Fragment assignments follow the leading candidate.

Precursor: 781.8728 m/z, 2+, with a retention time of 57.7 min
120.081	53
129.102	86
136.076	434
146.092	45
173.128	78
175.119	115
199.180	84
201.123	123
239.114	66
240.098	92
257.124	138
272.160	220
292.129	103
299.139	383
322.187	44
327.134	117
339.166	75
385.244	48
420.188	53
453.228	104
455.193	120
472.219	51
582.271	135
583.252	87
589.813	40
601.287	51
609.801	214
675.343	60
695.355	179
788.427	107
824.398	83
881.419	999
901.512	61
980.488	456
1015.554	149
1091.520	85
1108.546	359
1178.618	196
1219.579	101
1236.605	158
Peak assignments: 175.119 -> y1; 322.187 -> y2; 453.228 -> y3; 582.271 -> y4; 695.355 -> y5; 824.398 -> y6; 881.419 -> y7; 980.488 -> y8; 1108.546 -> y9; 1236.605 -> y10; 327.134 -> b2; 455.193 -> b3; 583.252 -> b4; 1091.520 -> y9-NH3; 1219.579 -> y10-NH3; 609.801 -> y10-H2O^2; 299.139 -> a2; 257.124 -> internal-QQ; 292.129 -> internal-YQ; 420.188 -> internal-YQQ; 120.081 -> immonium F; 136.076 -> immonium Y
Candidate: YYQQVGEIEMFR
ID confidence: firm
Modified residues: none
Formula: C71H103N17O21S
Calculated monoisotopic mass: 1561.7235 Da
Intensity explained: 73%
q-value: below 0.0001
Neutral mass: 1561.731 Da
Further peaks fit a co-eluting peptide: SLAIYNLLEDQKR, 2+, precursor 781.93. Ions: 201.123 -> b2; 272.160 -> b3; 385.244 -> b4; 675.343 -> y5; 788.427 -> y6; 901.512 -> y7; 1015.554 -> y8; 1178.618 -> y9

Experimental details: Species listed for the study: Sulfurospirillum multivorans and Sulfurospirillum cavolei NBRC 109482. Experimental condition: material: cells; extract: crude extract, short SDS gel cleanup. Peptides were generated by digestion with trypsin. Precursors were fragmented using HCD; instrument: Orbitrap Fusion.